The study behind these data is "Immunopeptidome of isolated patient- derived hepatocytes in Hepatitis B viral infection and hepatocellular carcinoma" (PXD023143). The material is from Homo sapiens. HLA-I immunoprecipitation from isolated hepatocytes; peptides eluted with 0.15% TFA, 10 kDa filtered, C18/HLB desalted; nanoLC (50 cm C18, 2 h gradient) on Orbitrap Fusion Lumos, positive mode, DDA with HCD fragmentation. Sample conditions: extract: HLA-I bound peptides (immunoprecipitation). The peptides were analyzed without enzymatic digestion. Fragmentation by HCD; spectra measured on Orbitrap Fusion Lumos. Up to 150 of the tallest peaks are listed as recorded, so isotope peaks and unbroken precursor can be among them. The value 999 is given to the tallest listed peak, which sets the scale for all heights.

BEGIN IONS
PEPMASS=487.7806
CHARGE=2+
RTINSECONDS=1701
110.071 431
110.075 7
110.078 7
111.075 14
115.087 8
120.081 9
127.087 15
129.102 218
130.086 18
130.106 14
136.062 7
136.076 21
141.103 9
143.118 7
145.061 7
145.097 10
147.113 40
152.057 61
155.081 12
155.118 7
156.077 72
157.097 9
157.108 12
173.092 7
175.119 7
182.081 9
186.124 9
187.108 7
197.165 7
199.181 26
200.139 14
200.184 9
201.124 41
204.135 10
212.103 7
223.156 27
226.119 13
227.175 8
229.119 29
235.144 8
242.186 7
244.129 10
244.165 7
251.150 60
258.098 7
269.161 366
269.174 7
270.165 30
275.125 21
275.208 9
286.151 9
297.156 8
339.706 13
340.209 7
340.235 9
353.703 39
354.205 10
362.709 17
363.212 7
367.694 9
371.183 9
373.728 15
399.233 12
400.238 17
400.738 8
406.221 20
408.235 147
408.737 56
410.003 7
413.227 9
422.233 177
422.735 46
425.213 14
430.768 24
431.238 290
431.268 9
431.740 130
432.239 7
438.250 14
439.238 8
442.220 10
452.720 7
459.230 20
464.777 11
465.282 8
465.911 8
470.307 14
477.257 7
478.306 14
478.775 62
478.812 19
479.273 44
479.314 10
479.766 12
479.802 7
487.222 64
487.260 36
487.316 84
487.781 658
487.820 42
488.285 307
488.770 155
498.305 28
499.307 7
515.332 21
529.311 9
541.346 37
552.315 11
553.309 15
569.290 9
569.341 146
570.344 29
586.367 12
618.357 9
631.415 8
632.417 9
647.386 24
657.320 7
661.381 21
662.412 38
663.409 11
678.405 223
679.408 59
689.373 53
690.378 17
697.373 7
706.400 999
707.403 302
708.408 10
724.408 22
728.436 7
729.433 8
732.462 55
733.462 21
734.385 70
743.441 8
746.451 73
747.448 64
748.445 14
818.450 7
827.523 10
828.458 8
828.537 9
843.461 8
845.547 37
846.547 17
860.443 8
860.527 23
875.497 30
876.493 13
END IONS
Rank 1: RELVAHHL (prob. 0.99)
Modified residues: none | Error: +0.9 ppm | Explained intensity: 60% | Cleavages seen: 7 of 7 | Taxon: Homo sapiens | Residues whose order the peaks leave open: none
Peak assignments: 706.400 is b(6) | 487.781 is p(2+) | 110.071 is imm(H) | 269.161 is y(2) | 488.285 is p(2+)+i | 707.403 is b(6)+i | 678.405 is a(6) | 422.233 is b(7)(2+) | 569.341 is b(5) | 478.775 is p-H2O(2+) | 251.150 is y(2)-H2O | 679.408 is a(6)+i | 689.373 is b(6)-NH3 | 422.735 is b(7)(2+)+i | 479.273 is p-H2O(2+)+i | 353.703 is b(6)(2+) | 541.346 is a(5) | 270.165 is y(2)+i | 570.344 is b(5)+i | 498.305 is b(4) | 275.125 is internal-HH | 406.221 is y(3) | 690.378 is b(6)-NH3+i | 111.075 is imm(H)+i | 470.307 is a(4) | 399.233 is b(3) | 552.315 is b(5)-NH3 | 708.408 is b(6)+2i | 354.205 is b(6)(2+)+i | 286.151 is b(2) | 413.227 is b(7)-H2O(2+) | 843.461 is b(7) | 818.450 is y(7) | 477.257 is y(4) | 499.307 is b(4)+i